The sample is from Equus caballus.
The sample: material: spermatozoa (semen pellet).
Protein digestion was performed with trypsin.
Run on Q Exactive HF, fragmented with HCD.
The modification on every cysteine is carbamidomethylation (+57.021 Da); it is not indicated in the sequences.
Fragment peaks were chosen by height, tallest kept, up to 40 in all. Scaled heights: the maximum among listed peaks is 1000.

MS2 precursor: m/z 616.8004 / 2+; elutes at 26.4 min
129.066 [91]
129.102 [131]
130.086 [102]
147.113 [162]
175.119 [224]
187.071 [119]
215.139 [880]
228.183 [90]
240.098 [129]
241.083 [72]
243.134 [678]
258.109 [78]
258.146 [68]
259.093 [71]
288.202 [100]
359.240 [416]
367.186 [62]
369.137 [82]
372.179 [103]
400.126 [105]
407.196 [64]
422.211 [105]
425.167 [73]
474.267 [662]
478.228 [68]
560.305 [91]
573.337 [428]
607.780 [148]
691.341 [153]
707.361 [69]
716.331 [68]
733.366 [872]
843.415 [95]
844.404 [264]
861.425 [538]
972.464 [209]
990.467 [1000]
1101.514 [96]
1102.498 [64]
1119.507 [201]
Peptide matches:
#1 LEEQCVDALR 99%
Elemental formula: C50H85N15O19S | Calculated monoisotopic mass: 1231.5867 Da | Mass error: -0.4 ppm | Cleavages seen: 9 of 9 | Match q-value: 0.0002 | Source protein: 5-oxoprolinase, ATP-hydrolysing (OPLAH, A0A9L0RMX3) | Order not fixed by the main ion series: none
Peak annotations:
ion	m/z
y1	175.119
y2	288.202
y3	359.240
y4	474.267
y5	573.337
y6	733.366
y6^2+	367.186
y7	861.425
y8	990.467
y9	1119.507
b2	243.134
b3	372.179
y7-H2O	843.415
y7-NH3	844.404
y7-H2O^2+	422.211
y8-H2O	972.464
a2	215.139
internal DA	187.071
internal EQ-H2O	240.098
internal EE-H2O	241.083
internal EQ	258.109
internal EE	259.093